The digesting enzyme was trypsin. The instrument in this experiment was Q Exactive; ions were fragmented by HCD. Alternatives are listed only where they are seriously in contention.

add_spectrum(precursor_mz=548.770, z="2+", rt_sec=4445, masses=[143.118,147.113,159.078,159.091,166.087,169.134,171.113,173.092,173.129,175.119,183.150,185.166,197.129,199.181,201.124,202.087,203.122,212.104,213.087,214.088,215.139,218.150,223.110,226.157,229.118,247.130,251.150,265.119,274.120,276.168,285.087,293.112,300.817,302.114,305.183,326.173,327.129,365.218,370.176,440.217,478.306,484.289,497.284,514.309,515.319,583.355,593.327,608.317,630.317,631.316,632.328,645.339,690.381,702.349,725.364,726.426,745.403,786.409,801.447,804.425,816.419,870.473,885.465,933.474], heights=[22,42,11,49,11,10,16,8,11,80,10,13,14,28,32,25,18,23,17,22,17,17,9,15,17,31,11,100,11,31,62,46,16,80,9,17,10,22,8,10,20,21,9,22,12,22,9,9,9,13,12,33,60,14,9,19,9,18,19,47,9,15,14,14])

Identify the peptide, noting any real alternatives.
YENPDLFAK
Reliability: 0.99

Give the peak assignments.
- y1, 147.113
- y2-NH3, 201.124
- y2, 218.150
- a2, 265.119
- b2, 293.112
- int. PDL, 326.173
- int. NPD, 327.129
- y3, 365.218
- int. NPDL, 440.217
- y4, 478.306
- y5, 593.327
- y6, 690.381
- y7-H2O, 786.409
- y7, 804.425
- y8, 933.474

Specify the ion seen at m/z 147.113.
The peak at m/z 147.113 comes from y1, that is, the last residue (K), charge 1+.

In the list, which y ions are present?
y1, y2, y3, y4, y5, y6, y7 and y8.

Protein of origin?
Diaphanous-related formin 2 (Diaph2, A0A8I5ZUN2), residues 665 to 673; number of other genes with the same peptide: 1.

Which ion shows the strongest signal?
Assignment for m/z 265.119: a2, i.e. the first 2 residues (YE), charge 1+, minus CO.